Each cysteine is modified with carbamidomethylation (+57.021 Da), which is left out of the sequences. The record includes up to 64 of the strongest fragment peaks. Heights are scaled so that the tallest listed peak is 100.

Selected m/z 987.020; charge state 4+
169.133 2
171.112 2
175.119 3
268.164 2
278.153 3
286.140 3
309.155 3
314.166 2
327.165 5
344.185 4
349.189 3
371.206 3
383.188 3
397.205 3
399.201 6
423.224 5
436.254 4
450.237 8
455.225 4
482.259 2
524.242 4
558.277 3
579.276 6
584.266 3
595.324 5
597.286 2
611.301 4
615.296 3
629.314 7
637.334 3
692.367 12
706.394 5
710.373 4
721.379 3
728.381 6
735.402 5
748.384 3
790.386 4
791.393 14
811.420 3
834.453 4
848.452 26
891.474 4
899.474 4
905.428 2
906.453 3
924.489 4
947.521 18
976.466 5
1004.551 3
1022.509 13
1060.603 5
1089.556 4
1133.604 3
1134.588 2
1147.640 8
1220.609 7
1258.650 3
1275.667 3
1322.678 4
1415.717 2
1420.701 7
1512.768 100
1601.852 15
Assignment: AVDVTELPVPPGFPPIQGLESAEPTQQSLVGVLETAMK (good)
Modifications: none | Formula: C177H286N42O57S | Monoisotopic mass: 3944.0493 Da | Backbone bonds with an ion: 14 of 37 | Observed mass: 3944.051 Da | Stretches of unproven order: A1-V2, V4-E6, P8-E23, P24-Q27, G31-V32, M37-K38
Fragment assignments: b2 at 171.112, y2 at 278.153, b3 at 286.140, PTQ-H2O internal at 309.155, PTQ internal at 327.165, y3 at 349.189, PPGF internal at 399.201, PPIQ internal at 436.254, y4 at 450.237, PTQQ internal at 455.225, y5 at 579.276, PVPPGF internal at 595.324, b6-H2O at 597.286, b6 at 615.296, y6 at 692.367, b7-H2O at 710.373, b7 at 728.381, y8 at 848.452, y9 at 947.521, y10 at 1060.603, y11 at 1147.640, y15 at 1601.852

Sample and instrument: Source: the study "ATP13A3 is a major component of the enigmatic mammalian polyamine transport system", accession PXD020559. Material from Cricetulus griseus was analysed. Sample details: strain: CHO cells; material: cells; extract: membrane fraction. Digestion enzyme: trypsin. The instrument used was Q Exactive HF. Fragment m/z values are singly charged equivalents where a charge could be assigned, and as recorded otherwise.